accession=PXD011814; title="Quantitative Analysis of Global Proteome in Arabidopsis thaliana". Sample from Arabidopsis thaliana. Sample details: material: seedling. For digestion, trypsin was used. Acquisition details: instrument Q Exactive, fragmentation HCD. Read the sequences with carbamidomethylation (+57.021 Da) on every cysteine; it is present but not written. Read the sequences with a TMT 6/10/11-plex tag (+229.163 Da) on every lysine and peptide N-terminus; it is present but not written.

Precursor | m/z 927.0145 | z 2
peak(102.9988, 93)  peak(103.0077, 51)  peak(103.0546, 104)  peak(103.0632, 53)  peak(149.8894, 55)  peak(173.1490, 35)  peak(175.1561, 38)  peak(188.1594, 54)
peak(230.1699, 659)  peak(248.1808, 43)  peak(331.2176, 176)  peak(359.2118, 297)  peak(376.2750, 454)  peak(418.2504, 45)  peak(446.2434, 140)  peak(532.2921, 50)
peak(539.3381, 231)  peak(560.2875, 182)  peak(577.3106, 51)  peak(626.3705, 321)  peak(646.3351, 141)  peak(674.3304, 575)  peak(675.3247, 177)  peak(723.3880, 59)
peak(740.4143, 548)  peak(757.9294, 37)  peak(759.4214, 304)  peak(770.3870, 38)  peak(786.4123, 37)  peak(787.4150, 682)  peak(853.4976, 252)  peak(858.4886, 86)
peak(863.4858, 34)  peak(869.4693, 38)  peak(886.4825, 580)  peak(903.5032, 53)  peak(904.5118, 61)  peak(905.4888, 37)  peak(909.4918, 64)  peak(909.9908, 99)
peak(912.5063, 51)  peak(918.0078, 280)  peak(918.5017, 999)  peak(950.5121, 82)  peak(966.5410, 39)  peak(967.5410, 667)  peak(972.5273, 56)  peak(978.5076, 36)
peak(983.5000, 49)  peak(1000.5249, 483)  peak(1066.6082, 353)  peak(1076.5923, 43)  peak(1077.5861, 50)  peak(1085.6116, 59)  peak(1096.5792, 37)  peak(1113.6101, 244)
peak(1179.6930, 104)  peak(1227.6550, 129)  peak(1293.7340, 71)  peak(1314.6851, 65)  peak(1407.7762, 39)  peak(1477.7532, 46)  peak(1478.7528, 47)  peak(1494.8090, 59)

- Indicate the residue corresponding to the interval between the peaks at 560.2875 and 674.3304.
  A residue mass of 114.0429, that of asparagine (N), matches the observed gap of 114.0429.

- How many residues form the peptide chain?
  Length: 12 residues.

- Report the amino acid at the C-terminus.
  Lysine, K.

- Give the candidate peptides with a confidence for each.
  ESNNLVNINSYK, very strong, 99%

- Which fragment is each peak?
  230.1699 [whole tag], 331.2176 [a1], 359.2118 [b1], 376.2750 [y1], 418.2504 [a2], 446.2434 [b2], 532.2921 [a3], 539.3381 [y2], 560.2875 [b3], 626.3705 [y3], 646.3351 [a4], 674.3304 [b4], 723.3880 [y4-17], 740.4143 [y4], 759.4214 [a5], 770.3870 [b5-17], 787.4150 [b5], 853.4976 [y5], 858.4886 [a6], 886.4825 [b6], 918.0078 [precursor-18^2], 918.5017 [precursor-17^2], 950.5121 [y6-17], 967.5410 [y6], 972.5273 [a7], 983.5000 [b7-17], 1000.5249 [b7], 1066.6082 [y7], 1085.6116 [a8], 1096.5792 [b8-17], 1113.6101 [b8], 1179.6930 [y8], 1227.6550 [b9], 1293.7340 [y9], 1314.6851 [b10], 1407.7762 [y10], 1477.7532 [b11], 1478.7528 [b11+i], 1494.8090 [y11]

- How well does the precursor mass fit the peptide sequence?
  Calculated m/z: 927.0121; error: +2.6 ppm.

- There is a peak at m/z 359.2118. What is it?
  The ion b1 gives the peak at m/z 359.2118; it corresponds to the first residue (E), charge 1+.

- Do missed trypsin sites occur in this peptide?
  There are none.

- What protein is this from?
  Large ribosomal subunit protein eL28y (RPL28C, Q9M0E2), residues 36 to 47; the same sequence is also encoded elsewhere (other genes: 1).